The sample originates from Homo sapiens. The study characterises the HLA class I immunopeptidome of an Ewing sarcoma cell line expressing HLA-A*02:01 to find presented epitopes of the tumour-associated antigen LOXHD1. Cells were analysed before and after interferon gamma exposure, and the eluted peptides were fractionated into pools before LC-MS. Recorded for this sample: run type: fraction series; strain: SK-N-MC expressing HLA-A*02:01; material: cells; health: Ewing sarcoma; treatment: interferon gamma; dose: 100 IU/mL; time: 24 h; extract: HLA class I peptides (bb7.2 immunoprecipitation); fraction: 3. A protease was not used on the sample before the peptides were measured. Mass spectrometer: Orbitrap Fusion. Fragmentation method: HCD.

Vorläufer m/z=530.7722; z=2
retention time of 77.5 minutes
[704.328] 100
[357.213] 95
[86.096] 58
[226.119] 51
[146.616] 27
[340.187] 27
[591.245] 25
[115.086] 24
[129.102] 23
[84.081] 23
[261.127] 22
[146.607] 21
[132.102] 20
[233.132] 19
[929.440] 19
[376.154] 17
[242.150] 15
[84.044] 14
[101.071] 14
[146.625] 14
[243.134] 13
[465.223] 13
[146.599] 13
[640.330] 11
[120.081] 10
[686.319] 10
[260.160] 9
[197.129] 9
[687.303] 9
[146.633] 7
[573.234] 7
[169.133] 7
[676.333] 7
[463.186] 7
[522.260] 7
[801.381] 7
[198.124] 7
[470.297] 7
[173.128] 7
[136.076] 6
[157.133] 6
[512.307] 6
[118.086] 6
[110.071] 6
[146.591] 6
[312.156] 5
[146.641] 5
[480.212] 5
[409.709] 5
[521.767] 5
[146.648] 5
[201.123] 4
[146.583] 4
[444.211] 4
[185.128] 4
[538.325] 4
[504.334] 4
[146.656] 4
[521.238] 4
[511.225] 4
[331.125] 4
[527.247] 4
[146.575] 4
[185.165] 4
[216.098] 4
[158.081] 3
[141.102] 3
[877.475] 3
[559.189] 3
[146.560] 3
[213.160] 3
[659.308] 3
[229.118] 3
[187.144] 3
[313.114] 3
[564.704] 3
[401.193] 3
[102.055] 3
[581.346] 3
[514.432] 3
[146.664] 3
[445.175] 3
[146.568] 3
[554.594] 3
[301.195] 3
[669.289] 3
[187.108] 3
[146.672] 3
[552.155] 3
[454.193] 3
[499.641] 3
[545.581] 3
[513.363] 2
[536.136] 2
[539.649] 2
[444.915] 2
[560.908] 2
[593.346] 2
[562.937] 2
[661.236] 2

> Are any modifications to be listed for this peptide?
Yes, this peptide carries oxidation on M1.

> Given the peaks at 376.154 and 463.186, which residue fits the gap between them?
Peak-to-peak difference 87.032; matches serine (S), residue mass 87.032.

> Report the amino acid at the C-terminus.
Leucine or isoleucine, i.e. L/I.

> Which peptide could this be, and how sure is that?
M(+15.99)LDSQLPQL
Confidence: firm

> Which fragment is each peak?
704.33: b6; 357.21: y3; 86.10: L/I immonium; 226.12: PQ internal; 340.19: y3-NH3; 591.25: b5; 261.13: b2; 132.10: y1; 233.13: a2; 929.44: b8; 376.15: b3; 242.15: y2-H2O; 84.04: Q-NH3 immonium; 101.07: Q immonium; 243.13: y2-NH3; 640.33: b6-CH4SO; 686.32: b6-H2O; 260.16: y2; 197.13: b2-CH4SO; 687.30: b6-NH3; 573.23: b5-H2O; 676.33: a6; 463.19: b4; 522.26: prec-NH3²⁺; 801.38: b7; 198.12: PQ-CO internal; 470.30: y4; 312.16: b3-CH4SO; 521.77: prec-H2O²⁺; 201.12: LD-CO internal; 444.21: LDSQ internal; 331.13: DSQ internal; 527.25: b5-CH4SO; 216.10: SQ internal; 229.12: LD internal; 313.11: DSQ-H2O internal; 445.18: b4-H2O

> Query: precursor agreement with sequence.
The m/z should be 530.7708 in theory, so the error is +2.6 ppm.

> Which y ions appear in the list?
y1, y2, y3 and y4.